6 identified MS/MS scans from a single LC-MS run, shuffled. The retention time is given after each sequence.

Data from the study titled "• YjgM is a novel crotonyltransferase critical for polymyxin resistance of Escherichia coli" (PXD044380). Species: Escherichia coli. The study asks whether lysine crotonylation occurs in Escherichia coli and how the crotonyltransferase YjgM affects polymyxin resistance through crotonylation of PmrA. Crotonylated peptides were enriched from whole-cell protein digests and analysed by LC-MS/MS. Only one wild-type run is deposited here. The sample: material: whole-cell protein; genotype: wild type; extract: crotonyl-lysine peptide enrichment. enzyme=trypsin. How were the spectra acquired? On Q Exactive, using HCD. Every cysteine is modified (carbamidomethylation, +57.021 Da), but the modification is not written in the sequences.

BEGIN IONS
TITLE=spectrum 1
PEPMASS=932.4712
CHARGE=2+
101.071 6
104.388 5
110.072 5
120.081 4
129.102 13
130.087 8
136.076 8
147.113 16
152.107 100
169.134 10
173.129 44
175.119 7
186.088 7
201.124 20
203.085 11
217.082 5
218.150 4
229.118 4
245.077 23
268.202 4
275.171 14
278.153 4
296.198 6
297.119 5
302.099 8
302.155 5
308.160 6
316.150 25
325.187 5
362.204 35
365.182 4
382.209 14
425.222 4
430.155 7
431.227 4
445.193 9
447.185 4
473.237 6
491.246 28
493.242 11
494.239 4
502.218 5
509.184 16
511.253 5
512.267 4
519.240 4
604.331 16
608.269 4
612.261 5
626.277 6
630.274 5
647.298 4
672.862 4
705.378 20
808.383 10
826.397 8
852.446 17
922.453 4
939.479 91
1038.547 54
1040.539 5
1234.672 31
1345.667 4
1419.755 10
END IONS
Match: SLDEGQK[+68.0262]VSFTIESGAK
Estimated confidence: confident, 99%
Close rivals: n/a
Peak identities:
ion	m/z
y9	939.479
y10	1038.547
a2	173.129
y4	362.204
y11	1234.672
y5	491.246
b3	316.150
internal DE	245.077
b2	201.124
y7	705.378
y8	852.446
y1	147.113
y6	604.331
y3	275.171
internal GQK[+68.0262]	382.209
y1-H2O	129.102
y13	1419.755
b7-H2O	808.383
b4	445.193
internal DEG	302.099
y1-NH3	130.087
b7	826.397
internal GQ	186.088
internal DEGQ	430.155
internal K[+68.0262]V	296.198
y5-H2O	473.237
imm(Q)	101.071
b6-H2O	612.261
internal ES	217.082
b6	630.274
internal EGQK[+68.0262]	511.253
b5	502.218
internal QK[+68.0262]	325.187
internal LD	229.118
internal K[+68.0262]V-CO	268.202
y12-H2O(2+)	672.862
imm(F)	120.081
y2	218.150
y9-NH3	922.453
Eluted at 30.8 min

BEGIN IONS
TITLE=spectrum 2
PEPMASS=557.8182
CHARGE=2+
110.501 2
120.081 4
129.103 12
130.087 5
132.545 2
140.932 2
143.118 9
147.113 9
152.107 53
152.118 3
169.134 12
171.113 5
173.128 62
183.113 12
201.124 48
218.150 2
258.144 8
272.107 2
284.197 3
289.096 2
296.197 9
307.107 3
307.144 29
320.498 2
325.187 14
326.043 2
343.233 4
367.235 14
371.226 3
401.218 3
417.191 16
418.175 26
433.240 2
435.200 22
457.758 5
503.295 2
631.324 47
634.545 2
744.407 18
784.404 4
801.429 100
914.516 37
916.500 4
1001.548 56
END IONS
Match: ISLGLK[+68.0262]QCK
Estimated confidence: confident, 99%
Close rivals: n/a
Peak identities:
ion	m/z
y6	801.429
a2	173.128
y8	1001.548
b2	201.124
y4	631.324
y7	914.516
y2	307.144
y3-NH3	418.175
y3	435.200
y5	744.407
y3-H2O	417.191
internal K[+68.0262]Q	325.187
internal GLK[+68.0262]	367.235
b2-H2O	183.113
y1-H2O	129.103
y1	147.113
b3-H2O	296.197
internal LG-CO	143.118
internal SLG	258.144
y7(2+)	457.758
y1-NH3	130.087
internal LG	171.113
a4	343.233
y6-NH3	784.404
y6(2+)	401.218
b4	371.226
internal LGL	284.197
internal QC	289.096
Eluted at 20.2 min

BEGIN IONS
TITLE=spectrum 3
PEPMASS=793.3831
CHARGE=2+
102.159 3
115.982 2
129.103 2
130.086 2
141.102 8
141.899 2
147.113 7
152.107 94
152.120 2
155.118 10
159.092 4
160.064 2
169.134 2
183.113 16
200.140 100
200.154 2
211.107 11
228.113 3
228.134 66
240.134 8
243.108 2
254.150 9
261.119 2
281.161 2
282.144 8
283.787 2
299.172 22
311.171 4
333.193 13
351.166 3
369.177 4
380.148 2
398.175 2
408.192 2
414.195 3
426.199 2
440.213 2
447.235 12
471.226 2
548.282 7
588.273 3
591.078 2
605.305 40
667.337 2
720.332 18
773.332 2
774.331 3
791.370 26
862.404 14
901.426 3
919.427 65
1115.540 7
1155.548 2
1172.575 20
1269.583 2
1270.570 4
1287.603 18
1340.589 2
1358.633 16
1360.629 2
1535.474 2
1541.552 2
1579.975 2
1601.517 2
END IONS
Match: NLADGK[+68.0262]GAADGTNWK
Estimated confidence: confident, 99%
Close rivals: n/a
Peak identities:
ion	m/z
a2	200.140
b2	228.134
y9	919.427
y5	605.305
y7	791.370
b3	299.172
y11	1172.575
y6	720.332
y12	1287.603
y13	1358.633
y8	862.404
y2	333.193
y3	447.235
b2-NH3	211.107
internal GK[+68.0262]	254.150
b3-NH3	282.144
y10	1115.540
y4	548.282
y1	147.113
y12-NH3	1270.570
internal GK[+68.0262]G	311.171
internal DGK[+68.0262]	369.177
imm(W)	159.092
b4	414.195
y9-H2O	901.426
y5-NH3	588.273
y1-NH3	130.086
y11-NH3	1155.548
b6	667.337
y12-H2O	1269.583
internal ADGK[+68.0262]	440.213
internal DGK[+68.0262]G	426.199
y1-H2O	129.103
b3-H2O	281.161
Eluted at 16.7 min

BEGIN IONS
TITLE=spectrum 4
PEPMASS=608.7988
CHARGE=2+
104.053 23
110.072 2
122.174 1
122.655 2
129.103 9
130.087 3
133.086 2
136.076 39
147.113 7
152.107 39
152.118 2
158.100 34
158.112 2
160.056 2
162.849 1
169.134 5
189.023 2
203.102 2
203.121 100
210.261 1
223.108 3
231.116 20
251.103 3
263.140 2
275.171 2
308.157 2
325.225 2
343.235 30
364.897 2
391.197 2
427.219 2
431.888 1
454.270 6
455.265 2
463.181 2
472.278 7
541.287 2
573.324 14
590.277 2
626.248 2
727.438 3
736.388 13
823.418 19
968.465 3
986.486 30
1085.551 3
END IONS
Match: MVYSYTEK[+68.0262]K
Estimated confidence: confident, 99%
Close rivals: n/a
Peak identities:
ion	m/z
a2	203.121
imm(Y)	136.076
y2	343.235
y7	986.486
imm(M)	104.053
b2	231.116
y6	823.418
y4	573.324
y5	736.388
y1-H2O	129.103
y3	472.278
y1	147.113
y3-H2O	454.270
internal YS-CO	223.108
y8	1085.551
internal YS	251.103
y7-H2O	968.465
y1-NH3	130.087
y2-H2O	325.225
internal VY	263.140
internal YTEK[+68.0262]	590.277
internal TEK[+68.0262]	427.219
Eluted at 12.8 min

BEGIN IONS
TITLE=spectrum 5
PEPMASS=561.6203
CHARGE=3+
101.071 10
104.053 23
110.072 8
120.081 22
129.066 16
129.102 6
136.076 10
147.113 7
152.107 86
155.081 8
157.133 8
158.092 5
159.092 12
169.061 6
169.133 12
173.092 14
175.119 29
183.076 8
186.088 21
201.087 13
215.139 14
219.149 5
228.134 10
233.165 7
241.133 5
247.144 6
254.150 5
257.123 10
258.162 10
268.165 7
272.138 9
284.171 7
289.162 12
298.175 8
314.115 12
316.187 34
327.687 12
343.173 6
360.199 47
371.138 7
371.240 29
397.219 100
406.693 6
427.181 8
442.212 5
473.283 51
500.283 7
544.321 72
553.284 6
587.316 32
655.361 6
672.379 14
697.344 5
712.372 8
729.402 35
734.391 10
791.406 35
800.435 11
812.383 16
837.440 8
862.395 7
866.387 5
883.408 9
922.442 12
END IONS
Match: INSAK[+68.0262]DDAAGQAIANR
Estimated confidence: confident, 99%
Close rivals: n/a
Peak identities:
ion	m/z
y5	544.321
y4	473.283
y3	360.199
y7	729.402
y1	175.119
b7	812.383
y6	672.379
y2	289.162
y8	800.435
b2	228.134
imm(Q)	101.071
internal AGQ	257.123
b8	883.408
y2-NH3	272.138
y7-NH3	712.372
internal K[+68.0262]DD	427.181
y3-NH3	343.173
b7(2+)	406.693
b8(2+)	442.212
y1-NH3	158.092
b8-NH3	866.387
Eluted at 12.5 min

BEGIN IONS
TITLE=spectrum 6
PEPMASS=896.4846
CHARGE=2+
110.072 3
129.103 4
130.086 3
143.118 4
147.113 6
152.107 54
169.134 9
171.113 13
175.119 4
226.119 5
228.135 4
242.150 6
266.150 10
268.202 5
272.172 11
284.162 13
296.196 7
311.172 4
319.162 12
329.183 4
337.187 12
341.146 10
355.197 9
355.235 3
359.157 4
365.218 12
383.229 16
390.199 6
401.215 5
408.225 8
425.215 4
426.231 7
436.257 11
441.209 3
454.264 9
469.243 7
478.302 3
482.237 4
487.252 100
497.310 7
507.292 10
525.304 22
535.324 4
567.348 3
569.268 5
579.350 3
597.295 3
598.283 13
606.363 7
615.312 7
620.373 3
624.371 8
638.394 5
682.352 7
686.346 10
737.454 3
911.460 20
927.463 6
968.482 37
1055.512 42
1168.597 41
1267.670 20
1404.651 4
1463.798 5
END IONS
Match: VAASK[+68.0262]VLSGPQAQPAGDK
Estimated confidence: confident, 99%
Close rivals: n/a
Peak identities:
ion	m/z
y5	487.252
y11	1055.512
y12	1168.597
y10	968.482
b5	525.304
y9	911.460
y13	1267.670
internal SK[+68.0262]V	383.229
internal SK[+68.0262]	284.162
b2	171.113
y6-NH3	598.283
y3	319.162
internal ASK[+68.0262]-H2O	337.187
internal SK[+68.0262]V-H2O	365.218
internal SK[+68.0262]-H2O	266.150
b5-H2O	507.292
y7	686.346
internal PAGD	341.146
internal ASK[+68.0262]V	454.264
internal ASK[+68.0262]	355.197
b6	624.371
b6-H2O	606.363
y5-H2O	469.243
a5	497.310
y6	615.312
internal K[+68.0262]V	296.196
b3	242.150
y1	147.113
y4	390.199
internal K[+68.0262]V-CO	268.202
y14	1463.798
internal PQ	226.119
a2	143.118
y1-H2O	129.103
b4	329.183
internal PQAQ	425.215
b4-H2O	311.172
b7	737.454
y6-H2O	597.295
y1-NH3	130.086
Eluted at 15.5 min